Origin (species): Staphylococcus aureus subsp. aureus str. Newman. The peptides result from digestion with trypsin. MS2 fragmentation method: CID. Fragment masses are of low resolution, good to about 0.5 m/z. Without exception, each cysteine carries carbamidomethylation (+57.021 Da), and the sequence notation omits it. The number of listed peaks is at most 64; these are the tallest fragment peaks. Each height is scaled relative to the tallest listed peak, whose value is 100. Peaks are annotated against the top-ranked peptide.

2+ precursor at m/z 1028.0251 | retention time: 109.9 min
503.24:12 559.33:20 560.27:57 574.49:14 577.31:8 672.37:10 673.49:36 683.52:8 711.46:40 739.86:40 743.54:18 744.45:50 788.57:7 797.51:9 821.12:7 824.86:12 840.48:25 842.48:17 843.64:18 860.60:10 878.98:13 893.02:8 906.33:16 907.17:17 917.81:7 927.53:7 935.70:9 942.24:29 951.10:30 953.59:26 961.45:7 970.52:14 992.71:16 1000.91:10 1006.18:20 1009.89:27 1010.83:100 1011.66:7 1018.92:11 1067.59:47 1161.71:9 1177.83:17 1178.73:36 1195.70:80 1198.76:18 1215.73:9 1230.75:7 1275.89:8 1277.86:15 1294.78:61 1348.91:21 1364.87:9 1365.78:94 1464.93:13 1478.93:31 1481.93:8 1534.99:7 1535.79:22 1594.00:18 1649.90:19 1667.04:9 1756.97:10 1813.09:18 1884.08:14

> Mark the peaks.
503.24 = y4, 559.33 = b5-H2O, 560.27 = b5-NH3, 574.49 = y5, 577.31 = b5, 672.37 = b6-H2O, 673.49 = b6-NH3, 683.52 = y12^2, 711.46 = y6, 739.86 = y13^2, 743.54 = b7-H2O, 744.45 = b7-NH3, 788.57 = y14-H2O^2, 797.51 = y14^2, 840.48 = y7, 842.48 = b8-H2O, 843.64 = b8-NH3, 860.60 = b8, 878.98 = y15^2, 935.70 = y16^2, 951.10 = b17^2, 953.59 = y8, 970.52 = b9-H2O, 1018.92 = parent-H2O^2, 1067.59 = y9, 1195.70 = y10, 1198.76 = b11-NH3, 1215.73 = b11, 1294.78 = y11, 1365.78 = y12, 1478.93 = y13, 1481.93 = b13, 1534.99 = b14-H2O, 1535.79 = b14-NH3, 1594.00 = y14, 1649.90 = b15-NH3, 1667.04 = b15, 1756.97 = y15, 1884.08 = b17-NH3

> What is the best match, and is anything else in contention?
1. QGIYDIAVQNIEHANYAK(+8) (prob. 99%)